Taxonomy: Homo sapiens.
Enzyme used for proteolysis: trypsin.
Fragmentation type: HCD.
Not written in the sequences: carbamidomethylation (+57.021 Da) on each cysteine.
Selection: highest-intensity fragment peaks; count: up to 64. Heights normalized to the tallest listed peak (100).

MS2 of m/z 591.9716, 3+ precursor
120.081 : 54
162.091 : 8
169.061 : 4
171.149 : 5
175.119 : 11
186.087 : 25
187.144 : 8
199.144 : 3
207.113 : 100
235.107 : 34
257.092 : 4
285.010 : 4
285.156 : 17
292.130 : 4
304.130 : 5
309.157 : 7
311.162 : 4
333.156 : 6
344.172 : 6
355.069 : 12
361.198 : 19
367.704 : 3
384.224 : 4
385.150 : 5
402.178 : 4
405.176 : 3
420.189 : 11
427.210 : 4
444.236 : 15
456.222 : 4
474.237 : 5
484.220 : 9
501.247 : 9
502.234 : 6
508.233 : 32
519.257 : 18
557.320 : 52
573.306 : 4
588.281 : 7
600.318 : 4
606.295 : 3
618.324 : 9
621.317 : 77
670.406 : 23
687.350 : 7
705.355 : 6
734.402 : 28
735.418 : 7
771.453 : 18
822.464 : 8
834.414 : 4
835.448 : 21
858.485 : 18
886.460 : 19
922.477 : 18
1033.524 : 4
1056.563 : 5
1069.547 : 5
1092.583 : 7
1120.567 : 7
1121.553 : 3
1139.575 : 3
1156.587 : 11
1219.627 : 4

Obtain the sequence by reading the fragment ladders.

In neutral form, the 3+ precursor at m/z 591.9716 has a mass of 1772.893 Da.

y fragments, read from the C-terminus, starting with one water and one proton (19.018):
y1 175.119: +156.101 = R
y2 361.198: +186.079 = W
y3 508.233: +147.035 = M(+15.99)
y4 621.317: +113.084 = L/I
y5 734.402: +113.085 = L/I
y6 835.448: +101.046 = T
y7 922.477: +87.029 = S
y8 1069.547: +147.070 = F
y9 1156.587: +87.040 = S
The whole peptide (MH+) lies 617.31 above the last y ion, matching residues left unassigned

b ions in order from the N-terminus, measured from a proton (1.007):
b2 235.107: +234.100 = a gap that could be A + Y, or F + S, or H + P
b3 292.130: +57.023 = G
b4 420.189: +128.059 = Q
b5 519.257: +99.068 = V
b6 618.324: +99.067 = V
b7 705.355: +87.031 = S

These singly charged ions give only part of the sequence: (234.100 Da)GQVVSFSTLLM(ox)WR. Any L could be I.

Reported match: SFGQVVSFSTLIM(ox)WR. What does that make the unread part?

- SF: calculated 234.100, observed 234.100
The peptide's calculated mass is 1772.892 Da.

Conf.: very strong, 99%
Fragment annotation: 207.113 = a2, 621.317 = y4, 120.081 = imm. F, 557.320 = y4-CH4SO, 235.107 = b2, 508.233 = y3, 734.402 = y5, 186.087 = int. GQ, 670.406 = y5-CH4SO, 835.448 = y6, 361.198 = y2, 922.477 = y7, 858.485 = y7-CH4SO, 519.257 = b5, 771.453 = y6-CH4SO, 285.156 = int. GQV, 444.236 = y3-CH4SO, 175.119 = y1, 1156.587 = y9, 420.189 = b4, 618.324 = b6, 501.247 = b5-H2O, 1092.583 = y9-CH4SO, 687.350 = b7-H2O, 344.172 = y2-NH3, 502.234 = b5-NH3, 333.156 = int. FGQ, 705.355 = b7, 171.149 = int. VV-CO, 1069.547 = y8, 311.162 = y4++, 384.224 = int. GQVV, 402.178 = b4-H2O, 600.318 = b6-H2O, 292.130 = b3, 834.414 = b8-H2O, 199.144 = int. VV, 367.704 = y5++